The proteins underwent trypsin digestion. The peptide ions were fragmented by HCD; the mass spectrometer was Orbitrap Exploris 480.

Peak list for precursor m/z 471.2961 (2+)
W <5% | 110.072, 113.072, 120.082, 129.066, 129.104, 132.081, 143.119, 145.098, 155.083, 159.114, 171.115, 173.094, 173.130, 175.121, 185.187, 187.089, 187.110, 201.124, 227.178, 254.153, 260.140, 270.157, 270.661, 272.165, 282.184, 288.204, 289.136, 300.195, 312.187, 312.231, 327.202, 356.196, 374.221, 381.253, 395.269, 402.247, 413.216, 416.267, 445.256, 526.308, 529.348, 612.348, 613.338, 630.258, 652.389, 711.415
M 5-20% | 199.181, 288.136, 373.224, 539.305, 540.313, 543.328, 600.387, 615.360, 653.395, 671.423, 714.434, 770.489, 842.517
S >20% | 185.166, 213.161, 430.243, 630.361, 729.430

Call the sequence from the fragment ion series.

The neutral mass is 940.578 Da for the 2+ precursor at m/z 471.2961.

In the y series, reading runs from the C-terminus and begins at water plus a proton (19.018):
y1 175.121: +156.103 = R
y3 373.224: +198.103 = possibly P + T
y4 430.243: +57.019 = G
y5 543.328: +113.085 = L/I
y6 630.361: +87.033 = S
y7 729.430: +99.069 = V
y8 842.517: +113.087 = L/I
Between the last y ion and the whole peptide (MH+): 99.07 = V

b series read N-terminus first; origin at a proton (1.007):
b2 213.161: +212.154 = possibly L/I + V
b3 312.231: +99.070 = V

Putting the steps together: VLVSLG{198.103}R. This is not a full sequence. Each L may be isoleucine.

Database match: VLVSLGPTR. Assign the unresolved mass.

PT accounts for the 198.103 gap (calc. 198.100).
Peptide mass: 940.571 Da (calculated).

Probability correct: 99%
Matched peaks: y1+ = 175.12, y3+ = 373.22, y4+ = 430.24, y5+ = 543.33, y5++ = 272.17, y6+ = 630.36, y7+ = 729.43, y8+ = 842.52, b2+ = 213.16, b3+ = 312.23, y3-NH3+ = 356.20, y4-NH3+ = 413.22, y5-NH3+ = 526.31, y6-H2O+ = 612.35, y6-NH3+ = 613.34, y7-H2O+ = 711.42, b4-H2O+ = 381.25, a2+ = 185.17, internal-LG-CO = 143.12, internal-GP = 155.08, internal-VS-CO = 159.11, internal-LG = 171.12, internal-SL-CO = 173.13, internal-VS = 187.11, internal-SL = 201.12, internal-LVS-H2O = 282.18, internal-LVS = 300.20